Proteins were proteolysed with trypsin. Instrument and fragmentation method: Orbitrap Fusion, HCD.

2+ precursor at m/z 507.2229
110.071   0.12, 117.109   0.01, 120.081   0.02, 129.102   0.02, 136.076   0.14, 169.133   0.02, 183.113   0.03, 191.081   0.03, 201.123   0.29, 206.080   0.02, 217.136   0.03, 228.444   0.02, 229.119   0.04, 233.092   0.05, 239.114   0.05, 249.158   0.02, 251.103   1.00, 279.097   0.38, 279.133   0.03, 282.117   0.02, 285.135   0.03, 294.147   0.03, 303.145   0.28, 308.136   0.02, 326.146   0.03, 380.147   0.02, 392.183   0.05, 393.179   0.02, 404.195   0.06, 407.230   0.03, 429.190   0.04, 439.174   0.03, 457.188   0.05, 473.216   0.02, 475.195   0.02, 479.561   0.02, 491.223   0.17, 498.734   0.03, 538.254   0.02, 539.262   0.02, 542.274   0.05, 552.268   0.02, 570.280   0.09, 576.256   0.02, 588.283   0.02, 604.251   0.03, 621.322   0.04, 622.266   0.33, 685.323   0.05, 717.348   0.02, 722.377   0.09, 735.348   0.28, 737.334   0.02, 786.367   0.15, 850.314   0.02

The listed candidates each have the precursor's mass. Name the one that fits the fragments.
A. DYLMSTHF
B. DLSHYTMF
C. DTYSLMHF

(A)

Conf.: 0.99
Fragment matches: imm. H 110.071, imm. F 120.081, imm. Y 136.076, int(TH) 239.114, a2 251.103, b2 279.097, y2-H2O 285.135, y2 303.145, int(STH-H2O) 308.136, int(STH) 326.146, b3 392.183, y3 404.195, int(MSTH) 457.188, y4-H2O 473.216, y4 491.223, y5-H2O 604.251, y5 622.266, y6 735.348